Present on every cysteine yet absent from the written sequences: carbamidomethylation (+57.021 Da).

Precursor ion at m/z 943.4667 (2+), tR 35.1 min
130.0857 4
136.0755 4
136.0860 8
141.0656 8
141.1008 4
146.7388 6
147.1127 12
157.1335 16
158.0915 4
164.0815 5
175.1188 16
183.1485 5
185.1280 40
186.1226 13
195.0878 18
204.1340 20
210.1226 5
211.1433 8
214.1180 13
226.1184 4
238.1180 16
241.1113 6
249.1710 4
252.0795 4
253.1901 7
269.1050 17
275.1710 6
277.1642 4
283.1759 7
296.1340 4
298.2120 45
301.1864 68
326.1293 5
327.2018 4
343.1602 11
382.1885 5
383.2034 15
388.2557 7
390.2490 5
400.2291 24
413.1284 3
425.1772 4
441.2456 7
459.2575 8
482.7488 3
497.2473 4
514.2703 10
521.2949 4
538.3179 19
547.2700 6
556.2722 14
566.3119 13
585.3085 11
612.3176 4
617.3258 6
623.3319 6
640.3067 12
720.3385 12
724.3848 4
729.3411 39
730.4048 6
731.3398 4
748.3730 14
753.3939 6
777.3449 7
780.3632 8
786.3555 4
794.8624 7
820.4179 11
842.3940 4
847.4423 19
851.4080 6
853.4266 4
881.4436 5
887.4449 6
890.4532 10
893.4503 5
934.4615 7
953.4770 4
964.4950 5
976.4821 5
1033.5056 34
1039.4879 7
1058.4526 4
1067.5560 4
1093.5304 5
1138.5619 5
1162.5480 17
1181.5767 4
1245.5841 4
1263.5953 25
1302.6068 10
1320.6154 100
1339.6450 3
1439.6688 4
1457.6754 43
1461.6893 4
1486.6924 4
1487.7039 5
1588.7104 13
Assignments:
- immonium Y, 136.0755
- a2, 157.1335
- y1-NH3, 158.0915
- y1, 175.1188
- b2, 185.1280
- internal HG, 195.0878
- internal PQ, 226.1184
- internal MH-CO, 241.1113
- internal MH, 269.1050
- internal HGT, 296.1340
- b3, 298.2120
- internal MHG, 326.1293
- internal LMH, 382.1885
- y3-NH3, 383.2034
- y3, 400.2291
- internal HGTE, 425.1772
- y4-NH3, 497.2473
- y4, 514.2703
- a5, 538.3179
- b5, 566.3119
- y5, 585.3085
- b6, 623.3319
- y13-H2O^2, 720.3385
- b7, 724.3848
- y13^2, 729.3411
- y6-NH3, 731.3398
- y6, 748.3730
- y14-NH3^2, 786.3555
- y14^2, 794.8624
- y15-H2O^2, 842.3940
- y7, 847.4423
- y15^2, 851.4080
- b8, 853.4266
- prec-H2O^2, 934.4615
- y8, 976.4821
- y9, 1033.5056
- b10, 1039.4879
- b11, 1138.5619
- y10, 1162.5480
- y11-H2O, 1245.5841
- y11, 1263.5953
- y12-H2O, 1302.6068
- y12, 1320.6154
- y13-H2O, 1439.6688
- y13, 1457.6754
- b14, 1486.6924
- b14 13C, 1487.7039
- y14, 1588.7104
Suggested sequence: ALLMHGTEGEVYANPQR (0.99)
Elemental formula: C81H128N24O26S | Theoretical neutral mass: 1884.9152 Da | Precursor mass error: +1.9 ppm | Matched intensity: 62% | Bond coverage: 14 of 16 | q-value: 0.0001 | Protein: Uncharacterized protein YbiB (ybiB, P30177) | Order not fixed by the main ion series: A1-L2, P15-Q16

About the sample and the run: Material from Escherichia coli was analysed. Digestion of the proteins employed trypsin. Setup: Q Exactive, HCD.